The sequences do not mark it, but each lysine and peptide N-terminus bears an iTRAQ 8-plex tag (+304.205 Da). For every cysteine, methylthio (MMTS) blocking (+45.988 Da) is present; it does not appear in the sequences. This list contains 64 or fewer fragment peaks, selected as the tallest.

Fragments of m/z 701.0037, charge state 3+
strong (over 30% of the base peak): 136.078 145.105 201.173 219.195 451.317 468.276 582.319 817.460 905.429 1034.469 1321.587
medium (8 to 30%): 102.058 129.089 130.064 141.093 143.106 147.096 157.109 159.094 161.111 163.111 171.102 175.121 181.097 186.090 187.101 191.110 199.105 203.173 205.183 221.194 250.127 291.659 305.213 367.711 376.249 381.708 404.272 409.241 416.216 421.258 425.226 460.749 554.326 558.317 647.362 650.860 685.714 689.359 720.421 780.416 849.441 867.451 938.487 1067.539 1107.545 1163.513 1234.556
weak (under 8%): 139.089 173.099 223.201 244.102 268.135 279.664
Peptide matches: {"YNPTSAEESEMHFVR": "99%"}
Molecular formula: C84[13C]7H137N24[15N]O30S
Monoisotopic mass: 2099.9889 Da
Mass error: +0.2 ppm
Cleavages seen: 11 of 14
Order taken from the database: P3-T4, S9-E10, F13-V14
Labelled peaks:
- 136.078: Imm-Y
- 157.109: y1-H2O
- 175.121: y1
- 279.664: y4²⁺
- 305.213: whole tag
- 421.258: y3
- 468.276: b1
- 554.326: a2
- 558.317: y4
- 582.319: b2
- 689.359: y5
- 780.416: b4
- 849.441: b5-H2O
- 867.451: b5
- 905.429: y7
- 938.487: b6
- 1034.469: y8
- 1067.539: b7
- 1163.513: y9
- 1234.556: y10
- 1321.587: y11

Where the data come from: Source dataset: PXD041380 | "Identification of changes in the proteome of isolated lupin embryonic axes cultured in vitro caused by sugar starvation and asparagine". Species in the dataset: Lupinus albus and Lupinus mutabilis. The protein sample was treated with trypsin for digestion. The instrument used was Q Exactive.